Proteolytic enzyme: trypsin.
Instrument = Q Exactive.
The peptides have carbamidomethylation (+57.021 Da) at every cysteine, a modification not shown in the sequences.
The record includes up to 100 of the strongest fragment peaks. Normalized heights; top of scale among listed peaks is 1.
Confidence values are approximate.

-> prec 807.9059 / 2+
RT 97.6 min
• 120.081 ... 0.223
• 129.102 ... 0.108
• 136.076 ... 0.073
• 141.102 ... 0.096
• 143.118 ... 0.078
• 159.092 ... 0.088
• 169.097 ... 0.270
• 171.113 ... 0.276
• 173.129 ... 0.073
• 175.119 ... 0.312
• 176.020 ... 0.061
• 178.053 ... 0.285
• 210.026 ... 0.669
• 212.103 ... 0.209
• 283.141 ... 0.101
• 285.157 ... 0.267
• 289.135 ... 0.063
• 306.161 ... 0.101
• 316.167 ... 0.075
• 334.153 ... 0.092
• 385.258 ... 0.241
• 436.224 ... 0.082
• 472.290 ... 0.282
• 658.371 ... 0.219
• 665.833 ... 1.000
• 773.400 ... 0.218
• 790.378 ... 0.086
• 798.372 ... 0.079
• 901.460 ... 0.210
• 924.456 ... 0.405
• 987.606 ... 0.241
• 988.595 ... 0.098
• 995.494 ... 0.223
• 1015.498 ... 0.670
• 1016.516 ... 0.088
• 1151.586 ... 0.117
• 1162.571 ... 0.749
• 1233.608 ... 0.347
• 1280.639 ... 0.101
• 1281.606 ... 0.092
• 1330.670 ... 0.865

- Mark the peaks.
  120.081 -> imm F | 141.102 -> internal PA-CO | 143.118 -> a2 | 159.092 -> imm W | 169.097 -> internal PA | 171.113 -> b2 | 175.119 -> y1 | 212.103 -> internal NP | 283.141 -> internal ANP | 285.157 -> b3 | 316.167 -> internal PAF | 385.258 -> y3 | 436.224 -> b5-NH3 | 472.290 -> y4 | 658.371 -> y5 | 665.833 -> y11^2+ | 773.400 -> y6 | 901.460 -> y7 | 1015.498 -> y8 | 1162.571 -> y9 | 1233.608 -> y10 | 1330.670 -> y11

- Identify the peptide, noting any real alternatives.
  1. VANPAFNQDWSPLR (secure)